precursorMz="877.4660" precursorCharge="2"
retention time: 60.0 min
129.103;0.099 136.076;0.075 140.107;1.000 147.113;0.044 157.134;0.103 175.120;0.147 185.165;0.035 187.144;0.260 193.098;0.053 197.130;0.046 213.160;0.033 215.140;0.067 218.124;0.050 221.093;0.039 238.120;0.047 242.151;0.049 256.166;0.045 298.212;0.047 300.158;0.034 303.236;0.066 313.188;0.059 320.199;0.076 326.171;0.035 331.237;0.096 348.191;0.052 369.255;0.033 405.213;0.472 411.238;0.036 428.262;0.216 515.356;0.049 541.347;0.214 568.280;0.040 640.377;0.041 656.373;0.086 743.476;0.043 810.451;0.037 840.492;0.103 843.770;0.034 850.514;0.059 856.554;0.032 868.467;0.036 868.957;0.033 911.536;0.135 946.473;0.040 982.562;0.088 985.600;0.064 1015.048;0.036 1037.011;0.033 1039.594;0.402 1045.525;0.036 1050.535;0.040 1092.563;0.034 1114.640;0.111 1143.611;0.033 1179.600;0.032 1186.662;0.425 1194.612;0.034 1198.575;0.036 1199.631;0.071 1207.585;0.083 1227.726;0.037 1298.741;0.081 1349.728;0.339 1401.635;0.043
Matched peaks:
- b_3, 405.21
- y_11, 1186.66
- y_10, 1039.59
- y_12, 1349.73
- y_4, 428.26
- y_5, 541.35
- y_1, 175.12
- y_8, 911.54
- y_7, 840.49
- y_9, 982.56
- y_6, 656.37
- YK(prop)-CO internal, 320.20
- Imm-Y, 136.08
- a_2, 193.10
- YK(prop) internal, 348.19
- AK(prop) internal, 256.17
- b_4, 568.28
- b_2, 221.09
- y_4-NH3, 411.24
- p-H2O^2, 868.47
- DLP internal, 326.17
- K(prop)D internal, 300.16
- p-NH3^2, 868.96
Putative IDs:
* GYK(prop)YFGAAK(prop)DLPGVR: highly likely
Monoisotopic mass: 1752.9199 Da; Matched intensity: 49%; Protein: Pre-mRNA-splicing factor ISY1 homolog (ISY1, Q9ULR0); Observed mass: 1752.917 Da; Order taken from the database: G1-Y2, P12-V14

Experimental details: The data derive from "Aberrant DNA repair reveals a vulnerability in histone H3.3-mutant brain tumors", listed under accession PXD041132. Origin (species): Homo sapiens. Sample details: strain: U2OS; material: cells (histone gel bands from total extract). Digest: trypsin. Data were collected with HCD fragmentation on Q Exactive HF.